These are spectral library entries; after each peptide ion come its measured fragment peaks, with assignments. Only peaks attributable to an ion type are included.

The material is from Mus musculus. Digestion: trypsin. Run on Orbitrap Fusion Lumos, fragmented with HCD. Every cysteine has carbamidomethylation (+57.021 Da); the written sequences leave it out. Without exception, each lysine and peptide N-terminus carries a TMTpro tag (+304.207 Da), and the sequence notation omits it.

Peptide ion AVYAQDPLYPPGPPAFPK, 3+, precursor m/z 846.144
> 136.076	10% = immonium Y
> 155.081	6% = internal PG
> 252.134	9% = internal PPG
> 305.215	6% = tag ion
> 376.251	15% = b(1)+
> 451.320	10% = y(1)+
> 475.320	21% = b(2)+
> 480.795	18% = y(6)++
> 517.278	5% = internal PPGPPA
> 548.373	49% = y(2)+
> 557.834	11% = y(8)++
> 567.294	7% = internal PGPPAF
> 606.359	100% = y(9)++
> 638.384	22% = b(3)+
> 695.440	9% = y(3)+
> 709.420	19% = b(4)+
> 837.479	15% = b(5)+
> 863.534	9% = y(5)+
> 952.506	57% = b(6)+
> 960.586	11% = y(6)+
> 1017.605	6% = y(7)+
> 1049.560	5% = b(7)+
> 1114.658	6% = y(8)+
> 1162.643	15% = b(8)+
> 1211.714	11% = y(9)+
> 1325.704	4% = b(9)+
Certainty: 99%

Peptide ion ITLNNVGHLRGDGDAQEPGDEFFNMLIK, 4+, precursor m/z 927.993
> 110.071	7% = immonium H
> 120.081	18% = immonium F
> 262.118	9% = internal FN
> 270.108	24% = internal PGD
> 305.214	9% = tag ion
> 399.151	25% = internal EPGD
> 418.299	16% = b(1)+
> 451.320	100% = y(1)+
> 519.346	7% = b(2)+
> 546.222	11% = internal PGDEF
> 564.404	74% = y(2)+
> 677.489	32% = y(3)+
> 699.033	17% = b(17)+++
> 788.735	8% = b(20)+++
> 797.956	17% = b(12)++
> 808.528	18% = y(4)+
> 831.749	8% = b(21)+++
> 860.515	8% = b(5)+
> 880.778	9% = b(22)+++
> 883.979	34% = b(14)++
> 919.497	19% = b(15)++
> 922.573	10% = y(5)+
> 983.528	33% = b(16)++
> 1048.047	84% = b(17)++
> 1182.600	12% = b(20)++
> 1247.119	9% = b(21)++
Certainty: 99%

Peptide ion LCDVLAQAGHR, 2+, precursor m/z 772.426
> 110.071	20% = immonium H
> 175.119	42% = y(1)+
> 305.215	23% = tag ion
> 352.172	12% = y(3)-NH3+
> 369.200	9% = y(3)+
> 390.304	21% = a(1)+
> 418.299	39% = b(1)+
> 423.211	9% = y(4)-NH3+
> 440.237	11% = y(4)+
> 639.334	16% = y(6)+
> 693.356	53% = b(3)+
> 752.418	24% = y(7)+
> 763.424	10% = prec-H2O++
> 763.908	35% = prec-NH3++
> 792.425	15% = b(4)+
> 851.485	100% = y(8)+
> 905.511	15% = b(5)+
> 966.509	20% = y(9)+
> 976.547	15% = b(6)+
> 1104.610	16% = b(7)+
> 1126.541	49% = y(10)+
Certainty: 99%